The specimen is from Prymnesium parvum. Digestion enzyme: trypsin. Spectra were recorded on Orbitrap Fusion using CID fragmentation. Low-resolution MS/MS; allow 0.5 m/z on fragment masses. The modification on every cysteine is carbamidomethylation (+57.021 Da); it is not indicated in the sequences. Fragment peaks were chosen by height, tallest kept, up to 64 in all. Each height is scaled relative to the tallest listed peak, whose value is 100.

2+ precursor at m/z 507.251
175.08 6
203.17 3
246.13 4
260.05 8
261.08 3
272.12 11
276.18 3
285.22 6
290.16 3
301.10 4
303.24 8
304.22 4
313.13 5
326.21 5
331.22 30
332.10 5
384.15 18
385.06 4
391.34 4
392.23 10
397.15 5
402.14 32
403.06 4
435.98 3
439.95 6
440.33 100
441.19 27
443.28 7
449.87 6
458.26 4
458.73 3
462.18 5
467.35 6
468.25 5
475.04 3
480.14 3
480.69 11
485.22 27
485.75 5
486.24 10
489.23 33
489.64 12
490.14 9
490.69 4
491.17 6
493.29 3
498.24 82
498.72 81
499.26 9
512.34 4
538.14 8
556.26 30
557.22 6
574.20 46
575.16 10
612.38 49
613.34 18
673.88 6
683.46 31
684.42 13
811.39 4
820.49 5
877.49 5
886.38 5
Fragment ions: 272.12: y2 | 440.33: y4 | 612.38: y6 | 683.46: y7 | 203.17: b2 | 260.05: b3 | 331.22: b4 | 402.14: b5 | 574.20: b7 | 326.21: y3-NH3 | 313.13: b4-H2O | 384.15: b5-H2O | 485.22: b6-H2O | 556.26: b7-H2O | 303.24: a4 | 498.24: p-H2O^2 | 385.06: b5-H2O iso1 | 403.06: b5 iso1 | 441.19: y4 iso1 | 557.22: b7-H2O iso1 | 575.16: b7 iso1 | 613.34: y6 iso1 | 684.42: y7 iso1
Peptide: SDGAATAPAPR
Posterior probability: 0.99
Molecular formula: C41H68N14O16
Intensity explained: 63%
Bonds covered: 6 of 10
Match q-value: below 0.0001
Measured neutral mass: 1012.487 Da
Order not shown by the fragments: S1-D2, T6-A7, P8-A9, P10-R11